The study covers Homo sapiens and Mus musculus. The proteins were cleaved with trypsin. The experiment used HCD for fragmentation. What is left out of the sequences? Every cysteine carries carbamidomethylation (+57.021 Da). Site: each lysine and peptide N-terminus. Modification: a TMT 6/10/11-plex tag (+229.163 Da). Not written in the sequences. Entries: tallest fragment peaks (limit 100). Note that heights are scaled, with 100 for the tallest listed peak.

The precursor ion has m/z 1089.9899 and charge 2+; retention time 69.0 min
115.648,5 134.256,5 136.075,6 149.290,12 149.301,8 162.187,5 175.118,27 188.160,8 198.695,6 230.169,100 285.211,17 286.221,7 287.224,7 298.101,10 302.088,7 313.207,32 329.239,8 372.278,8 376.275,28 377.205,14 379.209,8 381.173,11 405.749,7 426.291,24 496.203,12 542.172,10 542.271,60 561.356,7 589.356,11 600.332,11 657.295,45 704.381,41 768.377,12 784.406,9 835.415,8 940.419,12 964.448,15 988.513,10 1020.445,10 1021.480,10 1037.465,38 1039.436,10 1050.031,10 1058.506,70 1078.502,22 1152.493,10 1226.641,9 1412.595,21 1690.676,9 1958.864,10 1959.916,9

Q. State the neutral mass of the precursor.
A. Using (m/z − 1.00728) × 2, the mass is 2177.965 Da.

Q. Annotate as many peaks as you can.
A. 230.169 intact tag | 542.271 y4 | 657.295 y5 | 704.381 b4-CH4SO | 1037.465 y9 | 175.118 y1 | 426.291 b2-CH4SO | 1078.502 b7-CH4SO | 377.205 b1 | 496.203 internal PPADD | 768.377 b4 | 940.419 y8 | 589.356 b3-CH4SO | 381.173 internal PPAD | 1020.445 y9-NH3 | 379.209 y3 | 835.415 b5-CH4SO | 136.075 Imm-Y

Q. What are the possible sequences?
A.
  M[Oxidation]LYDMENPPADDYFGR: 99%